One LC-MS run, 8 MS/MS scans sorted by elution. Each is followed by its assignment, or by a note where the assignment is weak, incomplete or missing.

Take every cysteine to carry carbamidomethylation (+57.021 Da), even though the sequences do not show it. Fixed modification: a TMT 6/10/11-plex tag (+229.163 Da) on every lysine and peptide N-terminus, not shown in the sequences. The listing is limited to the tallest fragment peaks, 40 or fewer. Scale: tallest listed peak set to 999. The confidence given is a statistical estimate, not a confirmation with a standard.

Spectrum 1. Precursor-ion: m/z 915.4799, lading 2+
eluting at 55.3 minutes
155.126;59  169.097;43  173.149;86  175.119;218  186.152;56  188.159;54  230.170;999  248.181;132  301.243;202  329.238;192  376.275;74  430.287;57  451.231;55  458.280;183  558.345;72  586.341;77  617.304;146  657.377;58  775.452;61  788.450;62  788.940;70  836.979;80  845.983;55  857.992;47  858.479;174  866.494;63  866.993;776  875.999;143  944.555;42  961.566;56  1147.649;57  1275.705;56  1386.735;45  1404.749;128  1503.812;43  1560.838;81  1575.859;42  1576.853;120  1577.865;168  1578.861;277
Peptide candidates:
#1 VEQATKPS(ph)FER	near certain
Mods: phosphorylation on S8; Protein match: RNA binding motif protein, X-linked-like-1 (RBMXL1, Q96E39); Species: Homo sapiens; Order not shown by the fragments: T5-K6, P7-S8, F9-E10
Peak annotations:
mz,ion
175.119,y1
451.231,y3
329.238,b1
458.280,b2
586.341,b3
657.377,b4
558.345,b6^2
617.304,y5-98
301.243,a1
430.287,a2
866.494,precursor-98^2
230.170,tag ion

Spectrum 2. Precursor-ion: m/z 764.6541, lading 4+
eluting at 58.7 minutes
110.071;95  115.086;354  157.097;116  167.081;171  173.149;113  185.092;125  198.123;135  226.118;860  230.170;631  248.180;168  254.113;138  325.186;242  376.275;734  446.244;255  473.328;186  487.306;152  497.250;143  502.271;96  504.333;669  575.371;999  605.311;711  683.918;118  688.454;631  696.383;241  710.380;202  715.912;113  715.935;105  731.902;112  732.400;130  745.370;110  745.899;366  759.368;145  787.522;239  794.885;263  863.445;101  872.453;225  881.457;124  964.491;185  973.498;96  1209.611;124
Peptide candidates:
#1 TDSQSVRHS(ph)PIAPSSPSPQVLAQK	likely
#2 TDS(ph)QSVRHSPIAPSSPSPQVLAQK	long shot
The doubt is over which residue is modified.
Protein match: Inner centromere protein (INCENP, Q9NQS7); Species: Homo sapiens
Peak annotations for the leading candidate:
mz,ion
376.275,y1
504.333,y2
575.371,y3
688.454,y4
787.522,y5
446.244,b2
502.271,b7^2
759.368,b11^2
794.885,b12^2
487.306,y2-17
1209.611,b9-98
605.311,b9-98^2
710.380,b11-98^2
745.899,b12-98^2
881.457,b15-98^2
973.498,b17-98^2
157.097,internal PS-28
167.081,internal PS-18
185.092,internal PS
198.123,internal PQ-28
226.118,internal PQ
325.186,internal PQV
110.071,imm(H)
230.170,tag ion

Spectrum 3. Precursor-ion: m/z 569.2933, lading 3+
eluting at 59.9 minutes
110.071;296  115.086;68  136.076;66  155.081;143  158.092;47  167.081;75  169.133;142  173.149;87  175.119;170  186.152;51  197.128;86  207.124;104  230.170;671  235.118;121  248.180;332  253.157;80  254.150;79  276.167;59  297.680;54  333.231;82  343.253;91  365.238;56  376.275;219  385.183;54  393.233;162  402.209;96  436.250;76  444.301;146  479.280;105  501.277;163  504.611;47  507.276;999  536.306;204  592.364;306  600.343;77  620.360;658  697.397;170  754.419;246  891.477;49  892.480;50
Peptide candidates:
#1 YNIPHGPVVGS(ph)TR	very likely
#2 YNIPHGPVVGST(ph)R	long shot
The doubt is over which residue is modified.
Mods: phosphorylation on S11; Protein match: Emerin (EMD, P50402); Species: Homo sapiens; Order not shown by the fragments: P4-S11
Peak annotations for the leading candidate:
mz,ion
175.119,y1
276.167,y2
393.233,b1
507.276,b2
620.360,b3
158.092,y1-17
402.209,y4-98
501.277,y5-98
600.343,y6-98
697.397,y7-98
754.419,y8-98
891.477,y9-98
365.238,a1
479.280,a2
592.364,a3
155.081,internal GP
169.133,internal PV-28
197.128,internal PV
207.124,internal PH-28
235.118,internal PH
254.150,internal GPV
110.071,imm(H)
136.076,imm(Y)
230.170,tag ion
892.480,y9-98+i

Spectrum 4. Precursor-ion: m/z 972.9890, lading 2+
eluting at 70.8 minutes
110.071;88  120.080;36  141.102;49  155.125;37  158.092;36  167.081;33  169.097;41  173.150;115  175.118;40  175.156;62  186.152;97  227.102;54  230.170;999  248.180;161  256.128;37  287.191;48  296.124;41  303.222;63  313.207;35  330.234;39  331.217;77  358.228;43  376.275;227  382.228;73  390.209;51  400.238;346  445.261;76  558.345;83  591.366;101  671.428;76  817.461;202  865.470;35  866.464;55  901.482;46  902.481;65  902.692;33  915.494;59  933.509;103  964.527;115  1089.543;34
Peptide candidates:
#1 TS(ph)PASLDFPESQK	very likely
#2 TSPAS(ph)LDFPESQK	long shot
The doubt is over which residue is modified.
Mods: phosphorylation on S2; Protein match: Chromosome alignment-maintaining phosphoprotein 1 (CHAMP1, Q96JM3); Species: Homo sapiens; Order not shown by the fragments: S2-D7, P9-E10, S11-Q12
Peak annotations for the leading candidate:
mz,ion
376.275,y1
591.366,y3
817.461,y5
964.527,y6
331.217,b1
400.238,b2-98
303.222,a1
256.128,internal PAS
120.080,imm(F)
230.170,tag ion

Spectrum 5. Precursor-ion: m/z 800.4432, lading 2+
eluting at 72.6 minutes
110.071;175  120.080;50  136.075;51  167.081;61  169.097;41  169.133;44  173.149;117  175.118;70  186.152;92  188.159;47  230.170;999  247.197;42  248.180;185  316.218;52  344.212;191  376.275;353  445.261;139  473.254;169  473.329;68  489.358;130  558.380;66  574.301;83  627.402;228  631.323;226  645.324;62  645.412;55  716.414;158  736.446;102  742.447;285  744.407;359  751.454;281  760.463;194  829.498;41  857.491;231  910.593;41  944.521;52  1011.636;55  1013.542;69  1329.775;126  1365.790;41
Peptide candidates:
#1 NETGLLSS(ph)IK	near certain
Mods: phosphorylation on S8; Protein match: CTD small phosphatase-like protein 2 (CTDSPL2, Q05D32); Species: Homo sapiens; Order not shown by the fragments: none
Peak annotations:
mz,ion
376.275,y1
489.358,y2
344.212,b1
473.254,b2
574.301,b3
631.323,b4
744.407,b5
857.491,b6
944.521,b7
558.380,y3-98
645.412,y4-98
1013.542,b8-98
316.218,a1
445.261,a2
716.414,a5
829.498,a6
751.454,precursor-98^2
230.170,tag ion

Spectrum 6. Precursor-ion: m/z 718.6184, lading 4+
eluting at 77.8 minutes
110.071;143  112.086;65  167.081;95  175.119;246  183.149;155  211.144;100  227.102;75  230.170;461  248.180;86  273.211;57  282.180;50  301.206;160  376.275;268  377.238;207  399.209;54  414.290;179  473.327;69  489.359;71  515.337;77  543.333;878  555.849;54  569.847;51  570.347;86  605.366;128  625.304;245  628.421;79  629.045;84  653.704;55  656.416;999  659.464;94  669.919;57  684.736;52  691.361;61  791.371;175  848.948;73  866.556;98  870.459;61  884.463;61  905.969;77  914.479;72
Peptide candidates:
#1 ALELPLAASSIPRPRT(ph)PS(ph)PESHR	toss-up
#2 ALELPLAAS(ph)SIPRPRTPS(ph)PESHR	long shot
#3 ALELPLAASS(ph)IPRPRTPS(ph)PESHR	long shot
The doubt is over which residue is modified.
Protein match: Microtubule-associated protein 1S (MAP1S, Q66K74); Species: Homo sapiens
Peak annotations for the leading candidate:
mz,ion
175.119,y1
399.209,y3
625.304,y5
301.206,b1
414.290,b2
543.333,b3
656.416,b4
866.556,b6
791.371,y7-98
273.211,a1
515.337,a3
628.421,a4
183.149,internal LP-28
211.144,internal LP
227.102,internal PE
282.180,internal PLA
110.071,imm(H)
112.086,imm(R-17)
230.170,tag ion

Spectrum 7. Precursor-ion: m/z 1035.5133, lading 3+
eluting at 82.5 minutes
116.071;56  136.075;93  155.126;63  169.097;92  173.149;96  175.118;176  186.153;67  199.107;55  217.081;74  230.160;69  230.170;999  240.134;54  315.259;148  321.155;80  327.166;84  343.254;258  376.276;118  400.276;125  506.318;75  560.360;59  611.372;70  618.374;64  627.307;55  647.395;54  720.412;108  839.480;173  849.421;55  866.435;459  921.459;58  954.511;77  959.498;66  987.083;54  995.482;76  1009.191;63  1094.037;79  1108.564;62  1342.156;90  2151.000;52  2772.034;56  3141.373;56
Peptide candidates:
#1 LGPGGLDDRYSLVS(ph)EQLEPAATSTYR	toss-up
#2 LGPGGLDDRY(ph)SLVSEQLEPAATSTYR	long shot
#3 LGPGGLDDRYS(ph)LVSEQLEPAATSTYR	long shot
The doubt is over which residue is modified.
Protein match: Plakophilin-3 (PKP3, Q9Y446); Species: Homo sapiens
Peak annotations for the leading candidate:
mz,ion
175.118,y1
627.307,y5
866.435,y8
995.482,y9
1108.564,y10
2151.000,y18
343.254,b1
400.276,b2
611.372,b5
839.480,b7
954.511,b8
321.155,y2-17
849.421,y8-17
315.259,a1
169.097,internal PA
240.134,internal PAA
136.075,imm(Y)
230.170,tag ion

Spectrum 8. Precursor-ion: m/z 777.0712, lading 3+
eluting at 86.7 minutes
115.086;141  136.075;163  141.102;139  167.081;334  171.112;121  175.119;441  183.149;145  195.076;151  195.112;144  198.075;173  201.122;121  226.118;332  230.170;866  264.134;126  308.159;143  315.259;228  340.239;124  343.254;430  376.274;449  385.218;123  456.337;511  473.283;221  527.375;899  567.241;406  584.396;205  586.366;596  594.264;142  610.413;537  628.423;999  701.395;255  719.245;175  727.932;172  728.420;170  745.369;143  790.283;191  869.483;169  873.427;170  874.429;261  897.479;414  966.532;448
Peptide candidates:
#1 ILATPPQEDAPS(ph)VDIANIR	near certain
Mods: phosphorylation on S12; Protein match: Transketolase (TKT, P29401); Species: Homo sapiens; Order not shown by the fragments: P5-V13, A16-I18
Peak annotations:
mz,ion
175.119,y1
473.283,y4
586.366,y5
701.395,y6
343.254,b1
456.337,b2
527.375,b3
628.423,b4
385.218,y3-17
869.483,y8-98
966.532,y9-98
610.413,b4-18
315.259,a1
195.112,internal PP
226.118,internal PQ
567.241,internal PPQED
230.170,tag ion

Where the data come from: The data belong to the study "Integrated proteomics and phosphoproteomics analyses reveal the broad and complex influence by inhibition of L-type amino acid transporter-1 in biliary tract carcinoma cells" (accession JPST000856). Source organism: Homo sapiens. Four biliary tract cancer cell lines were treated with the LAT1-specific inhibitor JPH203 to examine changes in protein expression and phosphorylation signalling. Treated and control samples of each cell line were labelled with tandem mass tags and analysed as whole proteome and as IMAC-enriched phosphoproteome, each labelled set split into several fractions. Conditions of this sample: strain: HuCCT1; material: biliary tract cancer cells; extract: IMAC phosphopeptide enrichment. Cleavage enzyme: trypsin. The instrument was Q Exactive.